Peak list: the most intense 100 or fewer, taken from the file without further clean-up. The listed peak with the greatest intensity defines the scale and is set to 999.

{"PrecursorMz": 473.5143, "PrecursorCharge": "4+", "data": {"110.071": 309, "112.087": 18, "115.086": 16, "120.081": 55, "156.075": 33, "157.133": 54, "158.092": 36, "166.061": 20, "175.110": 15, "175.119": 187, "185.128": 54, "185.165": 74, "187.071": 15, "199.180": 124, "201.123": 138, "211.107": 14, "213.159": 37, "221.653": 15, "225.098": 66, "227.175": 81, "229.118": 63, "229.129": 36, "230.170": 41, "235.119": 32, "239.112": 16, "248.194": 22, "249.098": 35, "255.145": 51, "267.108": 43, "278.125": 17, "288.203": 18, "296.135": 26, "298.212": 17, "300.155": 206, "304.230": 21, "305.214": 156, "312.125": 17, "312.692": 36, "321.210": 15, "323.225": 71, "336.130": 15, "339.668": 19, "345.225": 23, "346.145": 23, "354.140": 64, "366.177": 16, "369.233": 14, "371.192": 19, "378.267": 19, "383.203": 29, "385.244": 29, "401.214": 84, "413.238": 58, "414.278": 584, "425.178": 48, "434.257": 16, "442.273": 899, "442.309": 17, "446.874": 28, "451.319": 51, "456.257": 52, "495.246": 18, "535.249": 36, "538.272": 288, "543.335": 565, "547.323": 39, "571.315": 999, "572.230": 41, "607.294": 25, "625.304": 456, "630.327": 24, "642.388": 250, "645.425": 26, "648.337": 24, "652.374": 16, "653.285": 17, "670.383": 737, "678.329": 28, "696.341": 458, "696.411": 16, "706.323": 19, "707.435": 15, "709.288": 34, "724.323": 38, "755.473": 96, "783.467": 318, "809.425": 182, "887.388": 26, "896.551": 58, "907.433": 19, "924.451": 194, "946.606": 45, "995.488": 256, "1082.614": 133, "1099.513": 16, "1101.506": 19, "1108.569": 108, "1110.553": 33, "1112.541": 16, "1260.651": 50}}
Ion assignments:
b2: 571.315
b1: 442.273
b3: 670.383
a1: 414.278
y6: 696.341
y5: 625.304
b4: 783.467
imm. H: 110.071
y4: 538.272
y9: 995.488
a3: 642.388
LAD internal: 300.155
y8: 924.451
y1: 175.119
y7: 809.425
cleaved tag: 305.214
EV-CO internal: 201.123
b7: 1082.614
IL-CO internal: 199.180
y10: 1108.569
a4: 755.473
y3: 401.214
IL internal: 227.175
VI-CO internal: 185.165
SH internal: 225.098
SHE internal: 354.140
EV internal: 229.118
b5: 896.551
ILAD internal: 413.238
LA internal: 185.128
LA-CO internal: 157.133
y2-NH3: 255.145
ASHE internal: 425.178
HE internal: 267.108
VI internal: 213.159
y1-NH3: 158.092
HE-H2O internal: 249.098
y3-H2O: 383.203
y6-H2O: 678.329
ASH internal: 296.135
y5-H2O: 607.294
ADIA internal: 371.192
y6-H2O++: 339.668
y8-NH3: 907.433
imm. R-NH3: 112.087
ILA internal: 298.212
ASH-H2O internal: 278.125
HE-CO internal: 239.112
b3-H2O: 652.374
AD internal: 187.071
SHE-H2O internal: 336.130
EV-H2O internal: 211.107
Suggested sequence: (+304.21)-HEVILADIASHEPR
Est. probability: 99%
Formula: C77[13C]7H136N22[15N]2O25
Theoretical neutral mass: 1890.0284 Da
Mass error: -0.2 ppm
Share of listed intensity explained: 82%
Cleavages seen: 12 of 13
From protein: Spectrin alpha chain, erythrocytic 1 (Spta1, P08032)
Location: 833-846
Measured neutral mass: 1890.028 Da
Order taken from the database: E12-P13

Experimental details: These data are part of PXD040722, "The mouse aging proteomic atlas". The material is from Mus musculus. Proteomic atlas of aging across eight mouse tissues (aorta, brain, heart, kidney, liver, lung, gastrocnemius muscle, abdominal skin) from male mice aged 6, 15, 24 and 30 months, with 4 biological replicates per age. Whole-tissue lysates and, for five tissues, a low-soluble protein-enriched fraction were analysed with TMT16plex labelling, so each multiplexed run combines all ages. Sample details: strain: C57BL/6J; genotype: wild type; mixed in run: ages 6, 15, 24 and 30 months. Digest: trypsin. MS instrument: Orbitrap Fusion Lumos.